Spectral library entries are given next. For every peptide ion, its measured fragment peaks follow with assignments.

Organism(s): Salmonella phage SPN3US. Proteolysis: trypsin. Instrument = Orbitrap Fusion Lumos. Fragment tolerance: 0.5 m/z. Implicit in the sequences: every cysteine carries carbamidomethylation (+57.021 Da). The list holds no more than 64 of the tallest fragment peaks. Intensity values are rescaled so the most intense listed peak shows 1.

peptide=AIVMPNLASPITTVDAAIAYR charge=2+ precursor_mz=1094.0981
1773.9=0.08
1449.8=0.11 y14 M+1
1448.8=0.10 y14
1378.7=0.21
1377.6=0.13 y13
1292.7=0.08
1291.7=0.34 b13-H2O
1290.8=0.30 y12
1227.7=0.14
1226.7=0.55
1081.6=0.11
1080.6=0.11 y10
887.5=0.08
878.5=0.08 y8
877.6=0.11
831.4=0.08
779.5=0.09 y7
739.5=0.08 b7
665.4=0.17 y6 M+1
664.4=0.35 y6
645.5=0.08
615.2=0.08
580.3=0.08
527.3=0.11
522.3=0.09 y4
510.4=0.09
484.3=0.11
483.3=0.15
467.4=0.10
466.3=0.12
465.3=0.08
457.2=0.08
456.3=0.08
455.2=0.09
415.3=0.10 b4
414.2=0.08
409.3=0.14 y3
397.3=0.11
396.3=0.31
383.2=0.08
382.2=0.08
368.3=0.08
360.2=0.09
343.2=0.13
338.2=0.08 y2
329.3=0.11
326.2=0.13
325.3=0.40
299.2=0.08
297.2=0.09
287.2=0.10
285.2=0.18
284.2=1.00 b3
272.2=0.11
261.2=0.10
239.2=0.15
231.2=0.08
229.3=0.08
213.2=0.09
212.2=0.42
186.2=0.12
185.2=0.71 b2
175.2=0.16 y1
157.1=0.19 y1-H2O or a2
How sure: 99%